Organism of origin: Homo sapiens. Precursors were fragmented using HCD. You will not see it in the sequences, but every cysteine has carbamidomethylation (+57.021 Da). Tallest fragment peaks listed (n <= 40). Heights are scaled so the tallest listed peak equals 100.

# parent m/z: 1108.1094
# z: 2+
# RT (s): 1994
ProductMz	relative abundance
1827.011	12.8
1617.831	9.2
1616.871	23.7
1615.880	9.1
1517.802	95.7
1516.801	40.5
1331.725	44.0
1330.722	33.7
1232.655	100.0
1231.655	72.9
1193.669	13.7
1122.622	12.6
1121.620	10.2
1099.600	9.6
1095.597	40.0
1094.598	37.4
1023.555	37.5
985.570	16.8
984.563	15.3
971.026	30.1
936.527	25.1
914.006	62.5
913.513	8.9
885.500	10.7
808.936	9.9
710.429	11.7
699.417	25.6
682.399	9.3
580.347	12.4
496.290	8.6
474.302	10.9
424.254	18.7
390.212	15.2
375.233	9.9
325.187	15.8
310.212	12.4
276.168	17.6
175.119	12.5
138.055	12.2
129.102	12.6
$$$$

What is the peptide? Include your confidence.
FKNPLVWVHASPEHVVVTR
Chance of being right: 98%

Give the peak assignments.
1232.655: y11 isotope
1231.655: y11
1331.725: y12 isotope
1516.801: y13
1095.597: y10 isotope
1023.555: y9
1094.598: y10
1330.722: y12
699.417: b6
936.527: y8
424.254: int. NPLV
276.168: b2
985.570: b8 isotope
325.187: int. NPL
984.563: b8
390.212: b3
1122.622: b9 isotope
175.119: y1
310.212: int. PLV
710.429: y6
474.302: y4
885.500: b7
1121.620: b9
375.233: y3
1099.600: p-17^2+
682.399: b6-17
1615.880: y14
913.513: y16^2+
496.290: int. PLVW